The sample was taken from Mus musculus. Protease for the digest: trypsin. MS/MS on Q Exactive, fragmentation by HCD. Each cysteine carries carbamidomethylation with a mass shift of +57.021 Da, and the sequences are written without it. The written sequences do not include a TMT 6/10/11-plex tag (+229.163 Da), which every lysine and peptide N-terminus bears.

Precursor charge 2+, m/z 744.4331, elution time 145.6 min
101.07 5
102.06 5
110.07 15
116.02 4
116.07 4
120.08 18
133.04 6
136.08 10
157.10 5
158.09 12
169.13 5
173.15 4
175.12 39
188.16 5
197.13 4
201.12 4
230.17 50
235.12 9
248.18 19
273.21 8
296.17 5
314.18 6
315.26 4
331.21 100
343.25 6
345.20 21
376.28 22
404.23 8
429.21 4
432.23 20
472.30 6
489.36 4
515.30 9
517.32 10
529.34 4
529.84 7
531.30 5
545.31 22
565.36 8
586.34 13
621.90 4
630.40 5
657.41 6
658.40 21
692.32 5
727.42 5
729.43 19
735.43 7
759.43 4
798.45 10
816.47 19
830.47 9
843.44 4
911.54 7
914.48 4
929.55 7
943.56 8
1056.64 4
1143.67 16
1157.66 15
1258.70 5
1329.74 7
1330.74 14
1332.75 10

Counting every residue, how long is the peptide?
The peptide has 12 residues.

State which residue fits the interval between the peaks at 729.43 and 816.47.
The residue mass of serine (S) is 87.03, which matches the gap of 87.04.

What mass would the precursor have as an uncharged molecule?
It is 1486.852 Da, since (m/z − 1.00728) × 2 gives that value.

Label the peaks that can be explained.
y1 +R 175.12, y3 +GV 331.21, y7 759.43, y8 +A 830.47, y9 +L 943.56, y10 +L 1056.64, y11 +S 1143.67, b1 +D 345.20, b2 +S 432.23, b3 +L 545.31, b4 +L 658.40, b5 +A 729.43, b6 +S 816.47, b7 +L 929.55, b9 +LD 1157.66, y1-NH3 158.09, y3-NH3 314.18, y4-NH3 429.21, b6-H2O 798.45, b7-H2O 911.54, a2 404.23, a3 517.32, a4 630.40, p-H2O^2 735.43, GV internal 157.10, SL internal 201.12, intact tag 230.17

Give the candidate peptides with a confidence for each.
DSLLASLLDGVR
Chance of being right: 0.99

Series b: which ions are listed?
b1, b2, b3, b4, b5, b6, b7 and b9.

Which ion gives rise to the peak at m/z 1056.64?
For m/z 1056.64, the assignment is y10: the last 10 residues (LLASLLDGVR), charge 1+.